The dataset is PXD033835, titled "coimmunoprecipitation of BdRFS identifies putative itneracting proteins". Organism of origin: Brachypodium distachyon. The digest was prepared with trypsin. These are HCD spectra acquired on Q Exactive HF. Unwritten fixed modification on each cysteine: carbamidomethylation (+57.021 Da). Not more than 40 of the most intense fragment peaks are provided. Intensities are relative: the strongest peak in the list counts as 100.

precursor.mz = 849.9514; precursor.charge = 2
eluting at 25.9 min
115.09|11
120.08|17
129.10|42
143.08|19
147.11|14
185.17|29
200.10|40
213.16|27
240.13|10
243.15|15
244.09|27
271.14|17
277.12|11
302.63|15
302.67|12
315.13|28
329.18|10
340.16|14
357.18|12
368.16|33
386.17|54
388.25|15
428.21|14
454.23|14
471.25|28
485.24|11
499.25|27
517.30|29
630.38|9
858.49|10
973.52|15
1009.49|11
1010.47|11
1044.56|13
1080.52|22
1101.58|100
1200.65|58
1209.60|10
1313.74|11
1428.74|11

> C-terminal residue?
Residue: lysine (K).

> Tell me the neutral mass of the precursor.
Taking the proton mass 1.00728 off the m/z and then multiplying by 2 gives 1697.888 Da.

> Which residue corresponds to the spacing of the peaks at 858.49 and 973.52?
The spacing comes out at 115.03. That corresponds to aspartate (D), residue mass 115.03.

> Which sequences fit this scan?
AAGADIVGADDLIEQIK
Match confidence: 0.99

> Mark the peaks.
115.09 [a2], 129.10 [y1-H2O], 143.08 [b2], 147.11 [y1], 185.17 [internal IV-CO], 200.10 [b3], 213.16 [internal IV], 243.15 [a4], 244.09 [internal GAD], 271.14 [b4], 315.13 [internal AGAD], 357.18 [internal GADI], 368.16 [b5-H2O], 386.17 [b5], 388.25 [y3], 471.25 [a6], 499.25 [b6], 517.30 [y4], 630.38 [y5], 858.49 [y7], 973.52 [y8], 1044.56 [y9], 1101.58 [y10], 1200.65 [y11], 1313.74 [y12], 1428.74 [y13]

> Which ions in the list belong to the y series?
y1, y3, y4, y5, y7, y8, y9, y10, y11, y12 and y13.

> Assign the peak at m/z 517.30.
m/z 517.30 = y4; the last 4 residues (EQIK), charge 1+.

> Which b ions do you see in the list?
b2, b3, b4, b5 and b6.